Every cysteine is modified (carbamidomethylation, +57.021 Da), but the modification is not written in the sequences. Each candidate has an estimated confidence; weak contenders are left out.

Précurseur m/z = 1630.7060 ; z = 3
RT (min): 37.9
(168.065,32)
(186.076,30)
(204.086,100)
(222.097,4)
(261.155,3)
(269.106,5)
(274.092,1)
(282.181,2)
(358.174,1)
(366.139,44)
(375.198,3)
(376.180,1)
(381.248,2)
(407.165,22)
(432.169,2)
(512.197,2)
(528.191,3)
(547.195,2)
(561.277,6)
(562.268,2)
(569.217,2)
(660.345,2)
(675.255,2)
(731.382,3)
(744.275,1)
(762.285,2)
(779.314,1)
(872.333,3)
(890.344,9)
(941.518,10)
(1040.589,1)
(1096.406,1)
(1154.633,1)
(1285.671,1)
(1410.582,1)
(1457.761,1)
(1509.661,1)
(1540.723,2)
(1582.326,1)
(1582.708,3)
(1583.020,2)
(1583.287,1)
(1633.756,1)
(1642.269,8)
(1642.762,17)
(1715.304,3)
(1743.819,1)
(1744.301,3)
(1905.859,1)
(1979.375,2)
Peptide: MHYDQSQPPYYN[+1809.6661]VTAMNVPIAVWNGGK (90%)
PTMs: an N-glycan of composition HexNAc5Hex4Fuc1 on N12
Monoisotopic mass: 4889.0981 Da
Precursor error: -0.4 ppm
Intensity explained: 85%
Backbone bonds with an ion: 17 of 26
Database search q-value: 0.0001
Measured neutral mass: 4889.096 Da
Order not fixed by the main ion series: M1-H2, P8-Y11, N12-V13, T14-A15, P19-I20, G25-K27
Fragment assignments: 204.086: ox HexNAc | 366.139: ox HexHexNAc | 168.065: ox HexNAc-2H2O | 186.076: ox HexNAc-H2O | 1642.762: Y1^2 isotope | 941.518: y9 | 890.344: b7 | 1642.269: Y1^2 | 561.277: y5 | 269.106: b2 | 872.333: b7-18 | 261.155: y3 | 528.191: ox Hex2HexNAc | 731.382: y7 | 375.198: y4 | 282.181: internal-PIA | 432.169: b3 | 660.345: y6 | 675.255: b5 | 1540.723: Y0^2 | 547.195: b4 | 512.197: ox HexHexNAcFuc | 762.285: b6 | 381.248: internal-VPIA | 1457.761: y14 | 1154.633: y11 | 1285.671: y12 | 358.174: y4-17 | 1905.859: Y4^2 | 1410.582: b11 | 744.275: b6-18 | 1040.589: y10

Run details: Peptides were produced with trypsin as the protease. The fragmentation method was HCD.